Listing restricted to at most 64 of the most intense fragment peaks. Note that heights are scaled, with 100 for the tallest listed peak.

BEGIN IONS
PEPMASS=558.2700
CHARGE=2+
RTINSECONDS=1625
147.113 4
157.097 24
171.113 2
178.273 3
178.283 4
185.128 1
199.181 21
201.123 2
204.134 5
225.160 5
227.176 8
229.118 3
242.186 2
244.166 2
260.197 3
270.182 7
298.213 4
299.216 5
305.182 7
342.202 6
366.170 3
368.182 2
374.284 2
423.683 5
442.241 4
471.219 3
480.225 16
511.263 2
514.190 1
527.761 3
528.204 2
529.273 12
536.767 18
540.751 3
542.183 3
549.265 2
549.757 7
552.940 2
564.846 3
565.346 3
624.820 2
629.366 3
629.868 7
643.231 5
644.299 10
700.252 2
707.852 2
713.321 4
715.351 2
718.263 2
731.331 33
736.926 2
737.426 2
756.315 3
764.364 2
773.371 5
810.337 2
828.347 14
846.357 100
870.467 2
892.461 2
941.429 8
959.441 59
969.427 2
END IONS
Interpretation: [Carbamyl]-LLDSDSHTGK
Chance of being right: 70%
Next best: another sequence or form 30%
What each peak is: 147.113 (y(1)), 157.097 (b(1)), 201.123 (internal LD-CO), 204.134 (y(2)), 229.118 (internal LD), 242.186 (a(2)), 270.182 (b(2)), 305.182 (y(3)), 366.170 (y(7)(2+)), 423.683 (y(8)(2+)), 442.241 (y(4)), 471.219 (y(9)-H2O(2+)), 480.225 (y(9)(2+)), 511.263 (y(5)-H2O), 529.273 (y(5)), 549.265 (parent-H2O(2+)), 549.757 (parent-NH3(2+)), 644.299 (y(6)), 713.321 (y(7)-H2O), 731.331 (y(7)), 828.347 (y(8)-H2O), 846.357 (y(8)), 941.429 (y(9)-H2O), 959.441 (y(9)), 969.427 (b(9))

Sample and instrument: Species in the dataset: Homo sapiens and Mus musculus. Experimental condition: genotype: JMJD5 wild type. The proteins were cleaved with trypsin. Run on Orbitrap Fusion Lumos, fragmented with HCD.